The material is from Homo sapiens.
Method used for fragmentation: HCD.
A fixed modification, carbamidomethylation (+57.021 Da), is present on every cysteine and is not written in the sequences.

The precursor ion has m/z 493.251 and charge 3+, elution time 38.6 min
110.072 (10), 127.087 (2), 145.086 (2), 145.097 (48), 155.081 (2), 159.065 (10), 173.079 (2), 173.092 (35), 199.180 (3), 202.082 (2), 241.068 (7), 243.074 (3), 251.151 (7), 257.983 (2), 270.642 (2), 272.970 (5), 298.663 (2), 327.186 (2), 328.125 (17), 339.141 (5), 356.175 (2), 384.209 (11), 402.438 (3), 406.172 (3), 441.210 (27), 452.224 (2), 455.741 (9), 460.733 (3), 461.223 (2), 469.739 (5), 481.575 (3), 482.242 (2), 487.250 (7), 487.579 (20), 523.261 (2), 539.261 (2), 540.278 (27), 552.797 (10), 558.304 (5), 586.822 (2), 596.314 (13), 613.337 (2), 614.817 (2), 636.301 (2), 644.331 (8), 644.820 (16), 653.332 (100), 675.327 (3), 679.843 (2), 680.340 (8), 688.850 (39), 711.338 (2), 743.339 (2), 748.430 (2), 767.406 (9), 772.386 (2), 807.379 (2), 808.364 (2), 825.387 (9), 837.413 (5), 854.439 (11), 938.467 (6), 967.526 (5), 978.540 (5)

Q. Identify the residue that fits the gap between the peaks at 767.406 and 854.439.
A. The spacing comes out at 87.033. That corresponds to serine (S), residue mass 87.032.

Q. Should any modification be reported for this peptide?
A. No, none to report.

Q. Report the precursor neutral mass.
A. 1476.731 Da, which is the difference m/z − 1.00728 multiplied by 3.

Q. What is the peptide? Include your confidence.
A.
- TANSHLSNLVLHGD [0.99]

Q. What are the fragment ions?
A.
y3: 328.125
y4: 441.210
y5: 540.278
y5(2+): 270.642
y6(2+): 327.186
y7: 767.406
y7(2+): 384.209
y8: 854.439
y9: 967.526
y10(2+): 552.797
y11(2+): 596.314
y12(2+): 653.332
y13(2+): 688.850
b2: 173.092
b7: 711.338
b7(2+): 356.175
b8: 825.387
b9: 938.467
b9(2+): 469.739
y8-NH3: 837.413
y12-NH3(2+): 644.820
y13-H2O(2+): 679.843
y13-NH3(2+): 680.340
b2-H2O: 155.081
b8-H2O: 807.379
b8-NH3: 808.364
b9-H2O(2+): 460.733
b9-NH3(2+): 461.223
a2: 145.097
p-H2O(3+): 487.250
p-NH3(3+): 487.579
int NS: 202.082
int HL: 251.151
int NSH: 339.141
int NSHL: 452.224
H immonium: 110.072

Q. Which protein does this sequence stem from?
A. Ubiquitin carboxyl-terminal hydrolase 16 (USP16, Q9Y5T5), residues 767 to 780.

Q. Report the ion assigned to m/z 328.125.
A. Identity of m/z 328.125: y3 - the last 3 residues (HGD), charge 1+.